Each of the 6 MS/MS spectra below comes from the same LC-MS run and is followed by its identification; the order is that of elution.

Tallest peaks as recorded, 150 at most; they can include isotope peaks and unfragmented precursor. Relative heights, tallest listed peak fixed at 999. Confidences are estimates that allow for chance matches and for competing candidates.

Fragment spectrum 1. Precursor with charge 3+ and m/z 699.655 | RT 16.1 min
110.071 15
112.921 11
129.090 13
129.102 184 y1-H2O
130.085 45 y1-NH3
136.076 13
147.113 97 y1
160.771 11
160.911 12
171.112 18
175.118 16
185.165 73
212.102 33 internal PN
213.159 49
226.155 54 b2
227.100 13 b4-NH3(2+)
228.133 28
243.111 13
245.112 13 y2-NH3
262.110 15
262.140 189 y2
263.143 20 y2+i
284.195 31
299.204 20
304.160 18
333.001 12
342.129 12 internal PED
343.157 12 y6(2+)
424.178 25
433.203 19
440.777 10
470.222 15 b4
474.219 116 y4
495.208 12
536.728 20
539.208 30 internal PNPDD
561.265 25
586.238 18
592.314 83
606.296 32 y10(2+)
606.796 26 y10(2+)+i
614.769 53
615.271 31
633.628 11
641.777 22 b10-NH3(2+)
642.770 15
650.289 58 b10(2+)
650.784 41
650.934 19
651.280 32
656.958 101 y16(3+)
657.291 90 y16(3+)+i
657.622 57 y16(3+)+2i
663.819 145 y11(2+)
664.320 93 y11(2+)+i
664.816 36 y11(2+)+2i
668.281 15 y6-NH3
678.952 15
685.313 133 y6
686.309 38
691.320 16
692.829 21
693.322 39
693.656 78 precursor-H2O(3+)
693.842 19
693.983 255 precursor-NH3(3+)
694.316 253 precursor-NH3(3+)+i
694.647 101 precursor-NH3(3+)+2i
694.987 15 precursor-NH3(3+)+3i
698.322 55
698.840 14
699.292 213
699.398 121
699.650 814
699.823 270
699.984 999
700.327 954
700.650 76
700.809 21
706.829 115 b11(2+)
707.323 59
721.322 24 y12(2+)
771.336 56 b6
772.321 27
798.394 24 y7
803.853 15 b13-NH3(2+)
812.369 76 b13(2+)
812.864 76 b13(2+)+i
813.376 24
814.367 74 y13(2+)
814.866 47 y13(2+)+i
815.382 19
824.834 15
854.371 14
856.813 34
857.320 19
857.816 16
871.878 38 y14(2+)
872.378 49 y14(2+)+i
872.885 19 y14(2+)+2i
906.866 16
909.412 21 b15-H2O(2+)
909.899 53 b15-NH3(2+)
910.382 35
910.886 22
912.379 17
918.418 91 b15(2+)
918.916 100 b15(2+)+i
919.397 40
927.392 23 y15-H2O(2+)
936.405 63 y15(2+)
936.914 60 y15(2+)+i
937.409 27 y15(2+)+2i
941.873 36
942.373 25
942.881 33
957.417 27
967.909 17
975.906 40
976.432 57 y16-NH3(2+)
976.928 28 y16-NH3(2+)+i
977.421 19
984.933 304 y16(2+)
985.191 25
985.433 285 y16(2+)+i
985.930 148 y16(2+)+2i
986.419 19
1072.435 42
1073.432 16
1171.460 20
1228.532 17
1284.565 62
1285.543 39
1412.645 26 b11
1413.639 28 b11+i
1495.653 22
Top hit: KPEDWDDREQIPNPDDK
Assignment confidence: 99%
Other contenders: none close

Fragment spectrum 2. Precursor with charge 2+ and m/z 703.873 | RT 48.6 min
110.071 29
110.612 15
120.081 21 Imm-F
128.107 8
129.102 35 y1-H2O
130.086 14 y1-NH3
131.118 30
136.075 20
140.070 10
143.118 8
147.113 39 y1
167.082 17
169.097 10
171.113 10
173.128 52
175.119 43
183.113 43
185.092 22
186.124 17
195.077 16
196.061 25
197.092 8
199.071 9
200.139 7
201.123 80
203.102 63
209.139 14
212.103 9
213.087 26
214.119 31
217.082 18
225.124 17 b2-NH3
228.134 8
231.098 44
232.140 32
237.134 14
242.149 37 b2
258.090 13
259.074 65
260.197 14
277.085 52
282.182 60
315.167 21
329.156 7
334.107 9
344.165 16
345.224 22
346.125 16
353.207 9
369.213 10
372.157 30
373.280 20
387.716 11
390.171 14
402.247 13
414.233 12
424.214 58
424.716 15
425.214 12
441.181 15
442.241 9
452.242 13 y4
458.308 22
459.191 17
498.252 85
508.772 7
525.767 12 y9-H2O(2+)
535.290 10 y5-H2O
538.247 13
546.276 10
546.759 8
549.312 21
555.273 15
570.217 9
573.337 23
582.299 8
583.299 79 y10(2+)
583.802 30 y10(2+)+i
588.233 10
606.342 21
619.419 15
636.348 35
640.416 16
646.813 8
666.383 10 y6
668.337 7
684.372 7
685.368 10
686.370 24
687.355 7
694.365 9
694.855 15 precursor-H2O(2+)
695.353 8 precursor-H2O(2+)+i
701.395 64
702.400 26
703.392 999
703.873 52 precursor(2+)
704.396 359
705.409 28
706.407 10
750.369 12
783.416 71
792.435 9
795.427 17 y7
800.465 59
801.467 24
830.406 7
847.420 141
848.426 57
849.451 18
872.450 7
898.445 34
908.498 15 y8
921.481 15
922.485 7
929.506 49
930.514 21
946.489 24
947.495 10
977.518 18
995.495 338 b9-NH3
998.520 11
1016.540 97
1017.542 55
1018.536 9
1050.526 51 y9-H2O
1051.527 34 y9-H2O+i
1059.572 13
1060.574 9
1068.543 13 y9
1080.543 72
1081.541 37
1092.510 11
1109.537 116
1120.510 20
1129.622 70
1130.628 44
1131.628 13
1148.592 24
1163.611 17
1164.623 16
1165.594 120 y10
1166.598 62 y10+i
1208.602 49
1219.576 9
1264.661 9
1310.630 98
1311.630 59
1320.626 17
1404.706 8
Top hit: IQPC(cam)LELTGTFK
Assignment confidence: 99%
Other contenders: none close
Probably co-isolated: EM(ox)LSEVQDLLGR (2+), giving 175.119 y1 | 232.140 y2 | 277.085 b2 | 345.224 y3 | 390.171 b3 | 458.308 y4 | 573.337 y5 | 701.395 y6 | 800.465 y7 | 929.506 y8 | 1016.540 y9 | 1129.622 y10

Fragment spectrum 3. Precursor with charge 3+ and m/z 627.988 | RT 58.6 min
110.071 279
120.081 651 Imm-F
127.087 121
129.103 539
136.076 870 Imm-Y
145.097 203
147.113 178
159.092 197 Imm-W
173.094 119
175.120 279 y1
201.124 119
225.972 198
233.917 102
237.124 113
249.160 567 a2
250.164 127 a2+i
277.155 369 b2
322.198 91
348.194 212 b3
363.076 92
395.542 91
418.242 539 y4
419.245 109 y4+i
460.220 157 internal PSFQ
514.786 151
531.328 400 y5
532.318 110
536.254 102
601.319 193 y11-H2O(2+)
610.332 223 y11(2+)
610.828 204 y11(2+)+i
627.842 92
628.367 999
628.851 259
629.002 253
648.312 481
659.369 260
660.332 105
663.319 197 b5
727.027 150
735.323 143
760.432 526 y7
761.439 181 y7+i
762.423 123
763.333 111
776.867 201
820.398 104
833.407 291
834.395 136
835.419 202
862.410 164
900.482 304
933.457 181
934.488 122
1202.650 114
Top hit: LYAWEPSFQTQIGSVR
Assignment confidence: 90%
Other contenders: none close

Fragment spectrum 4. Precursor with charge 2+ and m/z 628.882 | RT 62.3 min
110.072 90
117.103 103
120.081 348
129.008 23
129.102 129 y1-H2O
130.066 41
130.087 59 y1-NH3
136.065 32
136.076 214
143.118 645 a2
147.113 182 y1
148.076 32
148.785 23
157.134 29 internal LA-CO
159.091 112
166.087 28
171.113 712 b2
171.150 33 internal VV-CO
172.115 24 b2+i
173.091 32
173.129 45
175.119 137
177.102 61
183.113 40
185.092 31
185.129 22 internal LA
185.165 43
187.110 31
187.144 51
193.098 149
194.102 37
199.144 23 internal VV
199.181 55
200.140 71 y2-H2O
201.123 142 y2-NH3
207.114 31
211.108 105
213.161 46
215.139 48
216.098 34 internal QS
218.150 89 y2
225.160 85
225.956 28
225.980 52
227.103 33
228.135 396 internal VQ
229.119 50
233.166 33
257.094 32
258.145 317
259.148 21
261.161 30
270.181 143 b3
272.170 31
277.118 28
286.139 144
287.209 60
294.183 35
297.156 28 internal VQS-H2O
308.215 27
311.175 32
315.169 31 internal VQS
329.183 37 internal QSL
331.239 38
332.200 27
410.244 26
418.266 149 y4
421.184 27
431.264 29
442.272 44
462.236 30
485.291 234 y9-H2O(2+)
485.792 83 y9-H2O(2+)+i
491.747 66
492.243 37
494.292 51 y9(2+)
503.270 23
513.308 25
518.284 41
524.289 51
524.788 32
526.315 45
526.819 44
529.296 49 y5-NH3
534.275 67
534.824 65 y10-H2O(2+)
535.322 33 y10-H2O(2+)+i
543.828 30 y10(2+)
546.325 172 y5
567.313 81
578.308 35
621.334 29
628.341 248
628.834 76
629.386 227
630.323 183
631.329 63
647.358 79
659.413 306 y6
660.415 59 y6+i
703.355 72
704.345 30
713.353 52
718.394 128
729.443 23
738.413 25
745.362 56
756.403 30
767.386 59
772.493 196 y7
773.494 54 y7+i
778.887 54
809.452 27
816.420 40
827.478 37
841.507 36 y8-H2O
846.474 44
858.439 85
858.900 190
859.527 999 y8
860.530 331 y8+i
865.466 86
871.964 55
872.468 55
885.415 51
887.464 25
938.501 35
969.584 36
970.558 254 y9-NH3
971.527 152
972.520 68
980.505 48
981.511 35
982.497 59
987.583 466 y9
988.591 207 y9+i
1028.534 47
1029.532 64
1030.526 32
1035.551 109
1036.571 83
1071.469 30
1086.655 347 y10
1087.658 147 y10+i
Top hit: AVVQSLLQSLAK
Assignment confidence: 99%
Other contenders: none close
Probably co-isolated: ETYFAILMDR (2+), giving 175.119 y1 | 421.184 y3 | 647.358 y5 | 718.394 y6 | 865.466 y7

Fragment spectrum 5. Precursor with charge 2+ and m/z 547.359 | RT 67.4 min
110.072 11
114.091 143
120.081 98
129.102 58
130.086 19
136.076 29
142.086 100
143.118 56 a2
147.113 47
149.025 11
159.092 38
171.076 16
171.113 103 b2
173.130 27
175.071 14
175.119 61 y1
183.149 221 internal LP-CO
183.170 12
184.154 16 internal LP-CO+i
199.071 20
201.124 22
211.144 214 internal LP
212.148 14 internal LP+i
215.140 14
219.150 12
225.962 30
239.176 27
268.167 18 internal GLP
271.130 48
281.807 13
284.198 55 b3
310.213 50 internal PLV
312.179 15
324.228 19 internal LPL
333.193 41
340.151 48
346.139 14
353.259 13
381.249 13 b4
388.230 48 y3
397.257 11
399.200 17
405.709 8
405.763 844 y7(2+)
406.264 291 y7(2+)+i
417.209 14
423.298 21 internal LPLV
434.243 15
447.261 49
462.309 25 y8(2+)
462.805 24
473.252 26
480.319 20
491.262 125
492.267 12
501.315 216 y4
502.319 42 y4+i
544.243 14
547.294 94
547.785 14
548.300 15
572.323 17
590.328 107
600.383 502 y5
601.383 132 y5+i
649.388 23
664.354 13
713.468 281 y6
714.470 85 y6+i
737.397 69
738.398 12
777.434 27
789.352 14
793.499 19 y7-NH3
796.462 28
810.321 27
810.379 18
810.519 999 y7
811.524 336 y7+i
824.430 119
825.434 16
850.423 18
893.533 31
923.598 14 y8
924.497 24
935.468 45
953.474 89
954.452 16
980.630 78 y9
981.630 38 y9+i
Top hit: LGLPLVLNVR
Assignment confidence: 99%
Other contenders: none close

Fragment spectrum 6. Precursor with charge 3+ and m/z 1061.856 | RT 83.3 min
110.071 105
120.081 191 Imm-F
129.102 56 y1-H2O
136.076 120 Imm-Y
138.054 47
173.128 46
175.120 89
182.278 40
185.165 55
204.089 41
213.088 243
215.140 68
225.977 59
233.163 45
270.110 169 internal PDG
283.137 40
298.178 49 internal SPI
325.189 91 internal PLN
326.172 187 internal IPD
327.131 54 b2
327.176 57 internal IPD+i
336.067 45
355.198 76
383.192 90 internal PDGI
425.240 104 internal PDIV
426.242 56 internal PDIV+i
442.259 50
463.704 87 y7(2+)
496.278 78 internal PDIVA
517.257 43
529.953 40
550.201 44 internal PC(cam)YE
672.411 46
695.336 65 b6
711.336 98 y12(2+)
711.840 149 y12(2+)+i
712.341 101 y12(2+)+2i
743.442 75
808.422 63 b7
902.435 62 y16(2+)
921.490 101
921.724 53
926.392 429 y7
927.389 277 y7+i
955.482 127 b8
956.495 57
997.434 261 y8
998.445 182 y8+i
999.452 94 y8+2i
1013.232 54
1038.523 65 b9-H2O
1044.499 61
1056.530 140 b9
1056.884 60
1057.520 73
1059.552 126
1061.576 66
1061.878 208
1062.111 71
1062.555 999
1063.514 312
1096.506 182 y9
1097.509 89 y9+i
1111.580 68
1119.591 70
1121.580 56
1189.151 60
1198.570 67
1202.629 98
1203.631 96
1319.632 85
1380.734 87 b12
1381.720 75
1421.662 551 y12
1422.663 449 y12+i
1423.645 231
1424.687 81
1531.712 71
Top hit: YYASPIIFTPLNPDGIPDIVAPC(cam)YEETK
Assignment confidence: 90%
Other contenders: none close

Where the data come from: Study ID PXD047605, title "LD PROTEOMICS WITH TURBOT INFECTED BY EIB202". Sample from Scophthalmus maximus. Experimental condition: material: liver lipid droplets; time: 48 hours post-injection; treatment: PBS injection (control). The protein sample was treated with trypsin for digestion. Spectra were acquired by HCD fragmentation; the instrument was Q Exactive HF.